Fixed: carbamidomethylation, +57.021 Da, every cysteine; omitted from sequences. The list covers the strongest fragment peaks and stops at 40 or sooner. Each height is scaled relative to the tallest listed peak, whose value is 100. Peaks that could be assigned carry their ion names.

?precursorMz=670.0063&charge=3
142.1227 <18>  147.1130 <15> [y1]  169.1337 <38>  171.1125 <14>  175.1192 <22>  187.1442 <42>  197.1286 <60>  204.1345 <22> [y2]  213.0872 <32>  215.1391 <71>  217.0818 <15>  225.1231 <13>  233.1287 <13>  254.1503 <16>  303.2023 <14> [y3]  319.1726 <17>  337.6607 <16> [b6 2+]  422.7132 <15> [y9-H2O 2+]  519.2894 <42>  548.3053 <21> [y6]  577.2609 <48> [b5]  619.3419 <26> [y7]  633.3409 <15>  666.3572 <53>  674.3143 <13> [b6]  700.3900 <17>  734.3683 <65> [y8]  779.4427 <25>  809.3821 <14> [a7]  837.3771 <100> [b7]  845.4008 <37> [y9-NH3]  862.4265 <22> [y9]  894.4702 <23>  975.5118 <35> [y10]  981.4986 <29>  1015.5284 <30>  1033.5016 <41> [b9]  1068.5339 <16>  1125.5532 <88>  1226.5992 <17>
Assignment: KDEGFPYPVLQDASGTVGK
Confidence: almost certain
Chemical formula: C90H138N22O30
Precursor error: +1.1 ppm
Bond coverage: 11 of 18
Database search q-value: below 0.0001
Protein's organism: Myxococcus xanthus

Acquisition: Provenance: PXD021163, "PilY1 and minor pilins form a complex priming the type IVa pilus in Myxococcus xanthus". Sample source (organism): Myxococcus xanthus DK 1622. The sample: strain: DK1622 derivative. Digest: trypsin. Analysis was carried out on Q Exactive.